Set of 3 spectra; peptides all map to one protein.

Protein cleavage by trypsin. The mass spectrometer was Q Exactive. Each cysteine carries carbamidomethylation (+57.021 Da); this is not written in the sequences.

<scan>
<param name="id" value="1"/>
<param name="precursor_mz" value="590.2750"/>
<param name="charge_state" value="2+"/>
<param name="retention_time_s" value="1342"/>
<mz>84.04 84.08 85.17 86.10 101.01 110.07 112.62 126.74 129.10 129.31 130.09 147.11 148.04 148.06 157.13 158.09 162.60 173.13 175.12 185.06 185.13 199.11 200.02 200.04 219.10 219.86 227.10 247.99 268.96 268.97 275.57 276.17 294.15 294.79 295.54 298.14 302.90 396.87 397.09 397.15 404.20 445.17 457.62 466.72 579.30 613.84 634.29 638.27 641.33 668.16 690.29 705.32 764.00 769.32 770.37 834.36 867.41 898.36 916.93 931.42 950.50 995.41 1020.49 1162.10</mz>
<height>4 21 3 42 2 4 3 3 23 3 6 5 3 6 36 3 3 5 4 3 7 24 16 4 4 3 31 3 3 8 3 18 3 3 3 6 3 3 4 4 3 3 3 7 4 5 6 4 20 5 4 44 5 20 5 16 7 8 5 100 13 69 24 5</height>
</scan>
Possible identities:
1. ALPEAM(ox)EQM(ox)K, 99%
Assigned peaks:
| m/z | ion |
|---|---|
| 84.04 | imm(E-H2O) |
| 84.08 | imm(K-NH3) |
| 86.10 | imm(L/I) |
| 129.10 | y1-H2O |
| 130.09 | y1-NH3 |
| 147.11 | y1 |
| 157.13 | a2 |
| 185.13 | b2 |
| 294.15 | y2 |
| 298.14 | internal PEA |
| 404.20 | y3-H2O |
| 445.17 | internal PEAM(ox) |
| 634.29 | y5-CH4SO |
| 705.32 | y6-CH4SO |
| 769.32 | y6 |
| 834.36 | y7-CH4SO |
| 898.36 | y7 |
| 931.42 | y8-CH4SO |
| 995.41 | y8 |

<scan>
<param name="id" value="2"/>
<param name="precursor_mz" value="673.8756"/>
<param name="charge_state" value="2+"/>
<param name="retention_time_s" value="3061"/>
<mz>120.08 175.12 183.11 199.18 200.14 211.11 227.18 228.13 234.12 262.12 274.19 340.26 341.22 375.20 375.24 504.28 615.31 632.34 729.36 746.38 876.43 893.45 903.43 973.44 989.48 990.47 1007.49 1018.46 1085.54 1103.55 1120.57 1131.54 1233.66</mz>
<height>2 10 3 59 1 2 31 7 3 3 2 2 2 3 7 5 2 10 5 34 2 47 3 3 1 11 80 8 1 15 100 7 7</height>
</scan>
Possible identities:
1. IILNFNQETVR, 99%
Assigned peaks:
| m/z | ion |
|---|---|
| 120.08 | imm(F) |
| 175.12 | y1 |
| 199.18 | a2 |
| 200.14 | internal LN-CO |
| 227.18 | b2 |
| 228.13 | internal LN |
| 234.12 | internal NF-CO |
| 262.12 | internal NF |
| 274.19 | y2 |
| 340.26 | b3 |
| 341.22 | internal ILN |
| 375.20 | internal LNF |
| 375.24 | y3 |
| 504.28 | y4 |
| 615.31 | y5-NH3 |
| 632.34 | y5 |
| 729.36 | y6-NH3 |
| 746.38 | y6 |
| 876.43 | y7-NH3 |
| 893.45 | y7 |
| 989.48 | y8-H2O |
| 990.47 | y8-NH3 |
| 1007.49 | y8 |
| 1103.55 | y9-NH3 |
| 1120.57 | y9 |
| 1233.66 | y10 |

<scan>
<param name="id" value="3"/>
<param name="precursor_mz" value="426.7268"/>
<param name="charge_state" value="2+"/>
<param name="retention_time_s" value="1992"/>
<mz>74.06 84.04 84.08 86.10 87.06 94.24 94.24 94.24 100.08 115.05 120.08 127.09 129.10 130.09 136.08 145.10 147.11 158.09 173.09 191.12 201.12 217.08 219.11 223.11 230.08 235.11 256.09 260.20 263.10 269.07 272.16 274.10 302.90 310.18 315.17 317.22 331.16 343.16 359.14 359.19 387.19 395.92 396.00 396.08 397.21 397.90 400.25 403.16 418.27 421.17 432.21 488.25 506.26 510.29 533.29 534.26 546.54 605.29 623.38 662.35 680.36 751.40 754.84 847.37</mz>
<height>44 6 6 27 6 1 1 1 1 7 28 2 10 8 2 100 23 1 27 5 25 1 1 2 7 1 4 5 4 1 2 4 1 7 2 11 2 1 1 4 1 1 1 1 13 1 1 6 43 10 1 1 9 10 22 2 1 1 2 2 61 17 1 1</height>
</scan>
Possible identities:
1. TAFDTGIK, 99%
Assigned peaks:
| m/z | ion |
|---|---|
| 74.06 | a1 |
| 84.08 | imm(K-NH3) |
| 86.10 | imm(L/I) |
| 120.08 | imm(F) |
| 129.10 | y1-H2O |
| 130.09 | y1-NH3 |
| 145.10 | a2 |
| 147.11 | y1 |
| 173.09 | b2 |
| 191.12 | internal AF-CO |
| 201.12 | y4-NH3++ |
| 217.08 | internal DT |
| 219.11 | internal AF |
| 235.11 | internal FD-CO |
| 256.09 | internal DTG-H2O |
| 260.20 | y2 |
| 263.10 | internal FD |
| 272.16 | internal TGI |
| 274.10 | internal DTG |
| 317.22 | y3 |
| 387.19 | internal DTGI |
| 400.25 | y4-H2O |
| 418.27 | y4 |
| 421.17 | internal FDTG |
| 533.29 | y5 |
| 662.35 | y6-H2O |
| 680.36 | y6 |
| 751.40 | y7 |

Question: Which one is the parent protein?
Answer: Uncharacterized protein (FUT82_09835, A0A0B7GVI6, Treponema phagedenis).

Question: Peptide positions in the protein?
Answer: IILNFNQETVR (101-111), ALPEAMEQMK (142-151), TAFDTGIK (209-216).

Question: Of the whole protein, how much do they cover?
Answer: 13%, that is 29 of 227 residues.